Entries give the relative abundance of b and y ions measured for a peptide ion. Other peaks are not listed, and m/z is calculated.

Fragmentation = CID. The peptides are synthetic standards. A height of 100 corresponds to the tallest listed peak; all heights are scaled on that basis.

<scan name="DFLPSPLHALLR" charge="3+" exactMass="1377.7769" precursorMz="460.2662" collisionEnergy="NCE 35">
<masses>819.520 609.383 602.840 558.848 546.298 502.306 473.239 472.324 454.237 453.780 410.264 401.287 376.187 305.195 288.203 263.103 236.666 175.119</masses>
<heights>1 1 1 39 1 100 1 1 1 1 1 1 31 1 1 21 1 1</heights>
<label>"y(7)" "y(5)" "b(11)(2+)" "y(10)(2+)" "b(10)(2+)" "y(9)(2+)" "b(4)" "y(4)" "b(8)(2+)" "y(8)(2+)" "y(7)(2+)" "y(3)" "b(3)" "y(5)(2+)" "y(2)" "b(2)" "y(4)(2+)" "y(1)"</label>
</scan>

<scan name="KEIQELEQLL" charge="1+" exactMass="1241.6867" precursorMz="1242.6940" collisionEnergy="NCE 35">
<masses>1114.599 1111.599 998.515 985.556 872.472 870.457 744.414 741.414 628.330 615.371 502.287 499.287 371.229</masses>
<heights>1 100 30 1 1 20 1 16 6 1 1 2 2</heights>
<label>"y(9)" "b(9)" "b(8)" "y(8)" "y(7)" "b(7)" "y(6)" "b(6)" "b(5)" "y(5)" "y(4)" "b(4)" "b(3)"</label>
</scan>

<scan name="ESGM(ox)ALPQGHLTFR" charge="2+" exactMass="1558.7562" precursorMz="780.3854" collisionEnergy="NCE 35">
<masses>1430.721 1385.652 1343.689 1286.667 1238.583 1139.632 1137.536 1068.595 1024.452 955.511 887.393 858.458 830.371 730.399 715.864 702.313 693.330 673.378 672.348 643.837 605.260 570.320 569.271 536.319 512.729 492.176 478.259 423.235 421.139 322.187 274.103</masses>
<heights>1 5 1 1 1 5 3 8 7 100 3 2 2 9 7 2 2 7 9 2 8 2 2 8 1 2 5 4 5 2 1</heights>
<label>"y(13)" "b(13)" "y(12)" "y(11)" "b(12)" "y(10)" "b(11)" "y(9)" "b(10)" "y(8)" "b(9)" "y(7)" "b(8)" "y(6)" "y(13)(2+)" "b(7)" "b(13)(2+)" "y(5)" "y(12)(2+)" "y(11)(2+)" "b(6)" "y(10)(2+)" "b(11)(2+)" "y(4)" "b(10)(2+)" "b(5)" "y(8)(2+)" "y(3)" "b(4)" "y(2)" "b(3)"</label>
</scan>

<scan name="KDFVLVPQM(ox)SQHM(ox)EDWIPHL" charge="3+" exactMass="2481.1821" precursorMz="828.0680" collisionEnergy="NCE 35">
<masses>1780.778 1683.725 1555.667 1426.715 1408.631 1321.599 1289.656 1193.541 1177.551 1161.597 1120.037 1107.522 1074.565 1058.995 1056.482 1046.503 996.969 940.427 927.530 909.446 909.413 890.893 851.900 842.366 799.471 787.379 778.337 713.861 702.419 665.377 661.303 603.350 597.274 581.302 528.745 490.266 479.298 464.269 455.227 400.239 391.198 366.214 302.179 269.161 244.129</masses>
<heights>2 1 1 1 1 1 1 1 30 1 22 7 4 100 10 11 13 27 2 23 23 99 2 1 13 5 13 7 54 13 2 9 4 1 1 6 4 1 2 2 3 39 1 4 2</heights>
<label>"y(14)" "y(13)" "y(12)" "b(12)" "y(11)" "y(10)" "b(11)" "y(9)" "y(19)(2+)" "b(10)" "y(18)(2+)" "b(18)(2+)" "b(9)" "b(17)(2+)" "y(8)" "y(17)(2+)" "y(16)(2+)" "y(15)(2+)" "b(8)" "y(7)" "b(15)(2+)" "y(14)(2+)" "b(14)(2+)" "y(13)(2+)" "b(7)" "b(13)(2+)" "y(12)(2+)" "b(12)(2+)" "b(6)" "y(5)" "y(10)(2+)" "b(5)" "y(9)(2+)" "b(10)(2+)" "y(8)(2+)" "b(4)" "y(4)" "b(8)(2+)" "y(7)(2+)" "b(7)(2+)" "b(3)" "y(3)" "b(5)(2+)" "y(2)" "b(2)"</label>
</scan>

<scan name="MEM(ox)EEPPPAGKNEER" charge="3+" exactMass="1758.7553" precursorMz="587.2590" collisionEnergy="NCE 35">
<masses>1456.608 1223.601 1213.523 1094.559 1085.428 1028.406 997.506 957.369 900.453 860.316 814.865 803.401 793.329 763.264 750.343 732.363 728.808 676.826 675.342 666.211 664.286 612.304 607.265 547.783 547.247 537.168 499.257 450.730 433.204 408.126 402.204 366.685 338.175 304.162 274.127 261.090 217.106 175.119</masses>
<heights>1 1 1 1 1 1 1 1 2 1 13 1 3 2 57 4 3 25 1 14 1 9 1 100 2 4 8 3 1 5 1 1 1 2 1 7 1 1</heights>
<label>"b(13)" "y(11)" "b(11)" "y(10)" "b(10)" "b(9)" "y(9)" "b(8)" "y(8)" "b(7)" "y(14)(2+)" "y(7)" "b(14)(2+)" "b(6)" "y(13)(2+)" "y(6)" "b(13)(2+)" "y(12)(2+)" "y(5)" "b(5)" "b(12)(2+)" "y(11)(2+)" "b(11)(2+)" "y(10)(2+)" "y(4)" "b(4)" "y(9)(2+)" "y(8)(2+)" "y(3)" "b(3)" "y(7)(2+)" "y(6)(2+)" "y(5)(2+)" "y(2)" "y(4)(2+)" "b(2)" "y(3)(2+)" "y(1)"</label>
</scan>

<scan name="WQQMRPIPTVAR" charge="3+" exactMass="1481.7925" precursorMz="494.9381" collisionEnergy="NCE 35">
<masses>940.482 909.563 827.398 753.462 730.345 656.409 648.864 619.329 584.835 574.244 543.325 520.805 519.271 470.745 455.285 446.272 443.204 414.203 377.235 365.676 345.224 328.708 315.145 272.166 246.156 175.119 173.116</masses>
<heights>5 1 1 12 5 5 21 4 100 6 67 24 5 75 15 12 10 7 4 15 7 1 25 22 2 4 2</heights>
<label>"b(7)" "y(8)" "b(6)" "y(7)" "b(5)" "y(6)" "y(11)(2+)" "b(10)(2+)" "y(10)(2+)" "b(4)" "y(5)" "y(9)(2+)" "b(8)(2+)" "b(7)(2+)" "y(8)(2+)" "y(4)" "b(3)" "b(6)(2+)" "y(7)(2+)" "b(5)(2+)" "y(3)" "y(6)(2+)" "b(2)" "y(5)(2+)" "y(2)" "y(1)" "y(3)(2+)"</label>
</scan>

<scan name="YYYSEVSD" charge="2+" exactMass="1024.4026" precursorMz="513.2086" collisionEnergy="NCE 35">
<masses>892.372 862.346 805.340 706.272 699.283 536.220 490.197 449.188 327.134 320.145 221.077</masses>
<heights>56 2 100 95 17 7 56 13 11 68 55</heights>
<label>"b(7)" "y(7)" "b(6)" "b(5)" "y(6)" "y(5)" "b(3)" "y(4)" "b(2)" "y(3)" "y(2)"</label>
</scan>